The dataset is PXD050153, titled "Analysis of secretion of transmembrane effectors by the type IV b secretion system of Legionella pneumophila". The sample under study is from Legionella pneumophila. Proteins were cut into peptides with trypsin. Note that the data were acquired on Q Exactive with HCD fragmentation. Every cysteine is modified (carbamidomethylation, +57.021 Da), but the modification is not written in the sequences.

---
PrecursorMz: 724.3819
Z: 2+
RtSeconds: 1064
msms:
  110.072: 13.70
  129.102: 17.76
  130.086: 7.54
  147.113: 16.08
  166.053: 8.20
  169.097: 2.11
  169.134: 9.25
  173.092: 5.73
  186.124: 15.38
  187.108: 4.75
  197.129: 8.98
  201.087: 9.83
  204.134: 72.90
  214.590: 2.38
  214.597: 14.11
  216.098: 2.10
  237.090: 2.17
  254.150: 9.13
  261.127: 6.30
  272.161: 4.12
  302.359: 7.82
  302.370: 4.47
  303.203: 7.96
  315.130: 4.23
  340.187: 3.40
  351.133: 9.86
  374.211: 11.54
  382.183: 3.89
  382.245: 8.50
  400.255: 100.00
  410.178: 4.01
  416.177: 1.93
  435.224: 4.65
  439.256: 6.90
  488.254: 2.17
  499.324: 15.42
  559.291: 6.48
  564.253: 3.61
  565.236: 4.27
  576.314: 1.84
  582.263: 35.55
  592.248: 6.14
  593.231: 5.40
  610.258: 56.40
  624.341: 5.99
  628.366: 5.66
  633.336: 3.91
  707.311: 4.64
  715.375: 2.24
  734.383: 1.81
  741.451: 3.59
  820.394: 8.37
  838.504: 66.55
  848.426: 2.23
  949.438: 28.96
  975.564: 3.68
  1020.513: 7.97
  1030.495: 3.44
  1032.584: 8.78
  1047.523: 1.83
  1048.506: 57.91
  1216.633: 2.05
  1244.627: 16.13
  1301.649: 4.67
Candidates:
1. AENTGHPIQ[+0.9840]VPVGK, probability 0.99
Theoretical neutral mass: 1446.7467 Da
Mass error: +1.8 ppm
Intensity explained: 86%
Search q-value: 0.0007
Order taken from the database: A1-E2
Matched peaks:
immonium H: 110.07
y1-H2O: 129.10
y1-NH3: 130.09
y1: 147.11
int. VP-CO: 169.13
a2: 173.09
y2-H2O: 186.12
y2-NH3: 187.11
int. VP: 197.13
b2: 201.09
y2: 204.13
int. NT: 216.10
int. PVG: 254.15
y3: 303.20
b3: 315.13
int. PIQ[+0.9840]: 340.19
y4-H2O: 382.25
y4: 400.26
int. NTGH: 410.18
b4: 416.18
int. PIQ[+0.9840]V: 439.26
y5: 499.32
a6: 582.26
b6-H2O: 592.25
b6-NH3: 593.23
b6: 610.26
y12²⁺: 624.34
y6: 628.37
b7: 707.31
parent-H2O²⁺: 715.38
y7: 741.45
b8: 820.39
y8: 838.50
b9: 949.44
y9: 975.56
a10: 1020.51
b10-H2O: 1030.50
y10: 1032.58
b10: 1048.51
a12: 1216.63
b12: 1244.63
b13: 1301.65